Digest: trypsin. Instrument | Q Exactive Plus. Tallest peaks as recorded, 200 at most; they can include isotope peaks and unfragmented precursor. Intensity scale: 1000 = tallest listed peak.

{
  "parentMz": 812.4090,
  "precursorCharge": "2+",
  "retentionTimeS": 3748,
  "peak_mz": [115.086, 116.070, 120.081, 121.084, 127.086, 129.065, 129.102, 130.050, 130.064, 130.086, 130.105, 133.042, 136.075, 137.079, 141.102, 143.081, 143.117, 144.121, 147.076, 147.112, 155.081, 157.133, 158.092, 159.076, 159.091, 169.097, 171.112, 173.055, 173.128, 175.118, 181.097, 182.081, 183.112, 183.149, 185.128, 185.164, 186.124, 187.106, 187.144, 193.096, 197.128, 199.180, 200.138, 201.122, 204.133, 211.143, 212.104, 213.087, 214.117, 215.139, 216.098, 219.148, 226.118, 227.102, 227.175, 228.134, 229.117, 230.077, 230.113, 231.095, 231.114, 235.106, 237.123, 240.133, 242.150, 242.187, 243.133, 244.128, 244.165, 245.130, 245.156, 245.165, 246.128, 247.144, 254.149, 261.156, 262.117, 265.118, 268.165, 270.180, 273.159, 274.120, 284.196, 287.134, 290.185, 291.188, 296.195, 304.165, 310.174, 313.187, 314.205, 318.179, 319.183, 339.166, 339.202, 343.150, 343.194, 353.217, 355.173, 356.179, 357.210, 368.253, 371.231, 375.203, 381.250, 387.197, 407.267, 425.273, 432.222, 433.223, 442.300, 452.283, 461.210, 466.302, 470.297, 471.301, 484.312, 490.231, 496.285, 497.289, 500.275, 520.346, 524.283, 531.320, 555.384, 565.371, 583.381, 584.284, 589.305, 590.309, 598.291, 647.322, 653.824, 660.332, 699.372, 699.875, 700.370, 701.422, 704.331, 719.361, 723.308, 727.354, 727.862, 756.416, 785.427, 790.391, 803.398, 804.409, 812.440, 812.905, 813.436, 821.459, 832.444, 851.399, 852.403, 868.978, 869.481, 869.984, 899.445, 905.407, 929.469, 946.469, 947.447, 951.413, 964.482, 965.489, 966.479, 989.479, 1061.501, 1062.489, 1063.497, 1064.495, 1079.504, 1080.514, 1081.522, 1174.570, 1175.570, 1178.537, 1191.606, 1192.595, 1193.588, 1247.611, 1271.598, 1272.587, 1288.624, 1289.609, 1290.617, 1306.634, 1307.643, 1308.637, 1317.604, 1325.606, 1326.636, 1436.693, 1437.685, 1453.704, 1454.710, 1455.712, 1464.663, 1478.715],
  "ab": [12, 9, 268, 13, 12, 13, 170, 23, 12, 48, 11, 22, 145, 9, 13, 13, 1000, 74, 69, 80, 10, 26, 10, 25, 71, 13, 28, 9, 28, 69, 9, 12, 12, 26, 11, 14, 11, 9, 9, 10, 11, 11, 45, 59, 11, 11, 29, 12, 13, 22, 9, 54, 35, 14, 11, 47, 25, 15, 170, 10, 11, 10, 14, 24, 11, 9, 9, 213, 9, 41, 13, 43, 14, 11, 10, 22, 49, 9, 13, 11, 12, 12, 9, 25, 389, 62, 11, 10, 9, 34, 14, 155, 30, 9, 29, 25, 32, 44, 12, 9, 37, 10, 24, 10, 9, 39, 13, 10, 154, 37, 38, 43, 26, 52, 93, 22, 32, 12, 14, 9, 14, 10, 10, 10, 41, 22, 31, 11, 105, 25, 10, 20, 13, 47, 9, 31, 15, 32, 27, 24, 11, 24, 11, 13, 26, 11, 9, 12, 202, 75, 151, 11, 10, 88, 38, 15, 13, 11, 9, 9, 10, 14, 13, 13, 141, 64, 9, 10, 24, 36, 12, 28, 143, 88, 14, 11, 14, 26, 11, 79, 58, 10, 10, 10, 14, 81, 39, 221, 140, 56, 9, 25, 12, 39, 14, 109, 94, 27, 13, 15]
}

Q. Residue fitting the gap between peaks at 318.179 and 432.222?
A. For a gap of 114.043, the match is asparagine (N), with residue mass 114.043.

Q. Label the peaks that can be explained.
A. immonium F 120.08; immonium F isotope 121.08; y1-H2O 129.10; y1-NH3 130.09; a1 143.12; a1 isotope 144.12; y1 147.11; b1 171.11; int(DG) 173.06; int(NL-CO) 200.14; int(LD-CO) 201.12; int(NL) 228.13; int(LD) 229.12; y2-NH3 244.13; y2-NH3 isotope 245.13; y2 261.16; int(FN) 262.12; a2 290.19; a2 isotope 291.19; b2 318.18; b2 isotope 319.18; int(FNL) 375.20; b3 432.22; b3 isotope 433.22; int(FNLD) 490.23; y5 589.31; y5 isotope 590.31; b10++ 653.82; b5 660.33; y6 704.33; y12++ 727.35; y12++ isotope 727.86; precursor-H2O++ 803.40; y7 851.40; y7 isotope 852.40; y8-H2O 946.47; y8-NH3 947.45; y8 964.48; y8 isotope 965.49; y9-H2O 1061.50; y9-NH3 1062.49; y9-NH3 isotope 1063.50; y9 1079.50; y9 isotope 1080.51; y9 2nd isotope 1081.52; y10-NH3 1175.57; b9 1191.61; y10 1192.60; y10 isotope 1193.59; b10-H2O 1288.62; b10-NH3 1289.61; b10-NH3 isotope 1290.62; b10 1306.63; b10 isotope 1307.64; b10 2nd isotope 1308.64; y12 1453.70; y12 isotope 1454.71; y12 2nd isotope 1455.71

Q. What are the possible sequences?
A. [Carbamidomethyl]-IFNLDLFDRDGNK (90%)